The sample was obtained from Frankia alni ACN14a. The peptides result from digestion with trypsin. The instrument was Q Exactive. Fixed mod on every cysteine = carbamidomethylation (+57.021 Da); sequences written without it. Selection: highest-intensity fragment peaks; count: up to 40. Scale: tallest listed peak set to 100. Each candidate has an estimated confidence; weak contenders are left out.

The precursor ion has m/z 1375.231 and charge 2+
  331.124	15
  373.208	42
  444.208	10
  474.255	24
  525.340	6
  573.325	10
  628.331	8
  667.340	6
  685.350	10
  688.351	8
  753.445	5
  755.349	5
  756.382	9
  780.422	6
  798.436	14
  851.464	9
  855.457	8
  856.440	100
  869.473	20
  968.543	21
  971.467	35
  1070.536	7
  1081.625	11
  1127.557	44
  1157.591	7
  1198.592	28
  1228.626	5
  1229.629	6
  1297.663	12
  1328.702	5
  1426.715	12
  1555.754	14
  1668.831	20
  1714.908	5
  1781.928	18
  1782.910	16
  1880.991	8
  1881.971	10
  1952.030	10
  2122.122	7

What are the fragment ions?
373.208,y3 +PEK
474.255,y4 +T
573.325,y5 +V
688.351,y6 +D
856.440,y8 +PA
971.467,y9 +D
1070.536,y10 +V
1127.557,y11 +G
1198.592,y12 +A
1297.663,y13 +V
1426.715,y14 +E
1555.754,y15 +E
1668.831,y16 +L
1781.928,y17 +I
1880.991,y18 +V
1952.030,y19 +A
2122.122,y21 +GL
331.124,b3 +SQD
444.208,b4 +I
628.331,b6 +LA
685.350,b7 +G
798.436,b8 +L
869.473,b9 +A
968.543,b10 +V
1081.625,b11 +I
667.340,b7-H2O
780.422,b8-H2O
851.464,b9-H2O

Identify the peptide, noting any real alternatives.
  SQDILAGLAVILEEVAGVDPADVTPEK	confident

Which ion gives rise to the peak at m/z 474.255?
Peak m/z 474.255 -> y4: the last 4 residues (TPEK), charge 1+.

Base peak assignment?
The peak at m/z 856.440 comes from y8, that is, the last 8 residues (PADVTPEK), charge 1+.

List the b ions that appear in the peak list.
b3, b4, b6, b7, b8, b9, b10 and b11.